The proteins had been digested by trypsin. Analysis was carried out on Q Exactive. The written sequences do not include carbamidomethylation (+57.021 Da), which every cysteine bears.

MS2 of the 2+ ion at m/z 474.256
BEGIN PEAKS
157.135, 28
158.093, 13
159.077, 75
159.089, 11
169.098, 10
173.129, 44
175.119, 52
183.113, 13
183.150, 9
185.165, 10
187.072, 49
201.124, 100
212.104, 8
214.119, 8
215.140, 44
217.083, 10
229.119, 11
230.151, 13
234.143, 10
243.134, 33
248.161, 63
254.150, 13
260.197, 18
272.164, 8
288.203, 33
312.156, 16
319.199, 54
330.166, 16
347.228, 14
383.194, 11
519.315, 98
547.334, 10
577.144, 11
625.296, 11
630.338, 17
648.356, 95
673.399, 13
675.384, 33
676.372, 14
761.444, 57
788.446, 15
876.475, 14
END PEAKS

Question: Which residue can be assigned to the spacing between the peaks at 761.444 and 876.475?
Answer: That is a gap of 115.031, so it matches aspartate (D) (residue mass 115.027).

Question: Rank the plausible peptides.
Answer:
1) ADLESLATK | secure

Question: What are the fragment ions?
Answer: 248.161 = y2 | 319.199 = y3 | 519.315 = y5 | 648.356 = y6 | 761.444 = y7 | 876.475 = y8 | 187.072 = b2 | 230.151 = y2-H2O | 159.077 = a2 | 272.164 = a3 | 173.129 = int. SL-CO | 183.113 = int. SL-H2O | 201.124 = int. SL | 215.140 = int. LE-CO | 217.083 = int. ES | 229.119 = int. DL | 243.134 = int. LE | 312.156 = int. LES-H2O | 330.166 = int. LES

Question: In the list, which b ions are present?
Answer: b2.